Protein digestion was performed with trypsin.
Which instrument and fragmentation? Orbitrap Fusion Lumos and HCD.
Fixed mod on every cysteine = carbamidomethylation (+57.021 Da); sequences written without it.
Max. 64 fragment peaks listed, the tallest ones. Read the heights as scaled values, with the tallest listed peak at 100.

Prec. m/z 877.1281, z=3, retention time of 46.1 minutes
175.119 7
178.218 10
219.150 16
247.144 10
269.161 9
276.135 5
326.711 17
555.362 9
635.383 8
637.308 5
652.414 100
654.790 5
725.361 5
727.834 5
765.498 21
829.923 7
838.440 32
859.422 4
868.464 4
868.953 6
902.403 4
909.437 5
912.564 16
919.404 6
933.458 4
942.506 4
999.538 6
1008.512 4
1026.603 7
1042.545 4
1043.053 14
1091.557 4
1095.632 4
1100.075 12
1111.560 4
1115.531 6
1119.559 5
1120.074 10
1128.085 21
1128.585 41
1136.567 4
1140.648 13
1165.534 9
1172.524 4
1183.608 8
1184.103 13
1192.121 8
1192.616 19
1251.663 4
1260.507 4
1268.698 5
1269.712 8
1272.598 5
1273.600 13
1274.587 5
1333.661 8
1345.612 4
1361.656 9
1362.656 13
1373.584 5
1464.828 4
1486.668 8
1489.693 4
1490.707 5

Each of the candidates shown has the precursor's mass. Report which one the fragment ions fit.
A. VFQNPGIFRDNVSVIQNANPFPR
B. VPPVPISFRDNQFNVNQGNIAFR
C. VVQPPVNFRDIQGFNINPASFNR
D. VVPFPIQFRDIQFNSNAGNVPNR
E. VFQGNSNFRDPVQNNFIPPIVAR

Result: E, VFQGNSNFRDPVQNNFIPPIVAR. Matches among the b and y ions: 4 for A, 1 for B, 1 for C, 1 for D and 18 for E.

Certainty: 99%
Peaks accounted for:
652.414 → y6
1128.585 → y20^2 M+1
1128.085 → y20^2
765.498 → y7
1192.616 → b21^2
326.711 → y6^2
912.564 → y8
219.150 → a2
1362.656 → b12 M+1
1140.648 → y10
1184.103 → b21-NH3^2
247.144 → b2
1361.656 → b12
555.362 → y5
1165.534 → b10
1192.121 → y21^2
1269.712 → y11 M+1
1183.608 → b21-H2O^2
1333.661 → a12
635.383 → y6-NH3
175.119 → y1
1026.603 → y9
1490.707 → b13 M+1
1268.698 → y11
1119.559 → y20-NH3^2
276.135 → internal-FQ
1464.828 → y13
1042.545 → y18^2
1489.693 → b13
1251.663 → y11-NH3